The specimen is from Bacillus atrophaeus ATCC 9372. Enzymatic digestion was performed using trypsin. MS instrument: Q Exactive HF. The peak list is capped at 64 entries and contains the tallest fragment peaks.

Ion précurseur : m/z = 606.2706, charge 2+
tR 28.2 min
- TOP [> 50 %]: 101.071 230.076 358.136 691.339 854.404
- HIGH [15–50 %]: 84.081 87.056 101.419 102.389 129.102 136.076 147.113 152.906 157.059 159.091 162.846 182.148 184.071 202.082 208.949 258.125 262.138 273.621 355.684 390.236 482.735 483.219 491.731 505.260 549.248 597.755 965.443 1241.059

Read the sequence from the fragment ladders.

The 2+ precursor at m/z 606.2706 corresponds to a neutral mass of 1210.527 Da.

y ladder as read from the C-terminus, with water plus a proton (19.018) as the base:
y1 147.113: +128.095 = K
y2 262.138: +115.025 = D
y3 390.236: +128.098 = K
y4 505.260: +115.024 = D
y5 691.339: +186.079 = W
y6 854.404: +163.065 = Y
What is left from the last y ion to MH+: 357.13 = a gap that this step does not resolve

Stepping through the b ions from the N-terminus, beginning from a proton (1.007):
b2 230.076: +229.069 = a gap that may be D + N (this step gives no order)
b3 358.136: +128.060 = Q

Partial sequence: [229.069 Da]QYWDKDK.

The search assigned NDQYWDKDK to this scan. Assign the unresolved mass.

229.069 = ND (calculated 229.070)
Its calculated mass is 1210.525 Da, and the precursor gives 1210.527.

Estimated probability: 0.99
Ion assignments: 84.081: imm K-17, 87.056: a1, 101.071: imm Q, 129.102: y1-18, 136.076: imm Y, 147.113: y1, 159.091: imm W, 202.082: a2, 230.076: b2, 262.138: y2, 358.136: b3, 390.236: y3, 482.735: y7-18^2+, 483.219: y7-17^2+, 491.731: y7^2+, 505.260: y4, 549.248: y8^2+, 597.755: precursor-17^2+, 691.339: y5, 854.404: y6, 965.443: y7-17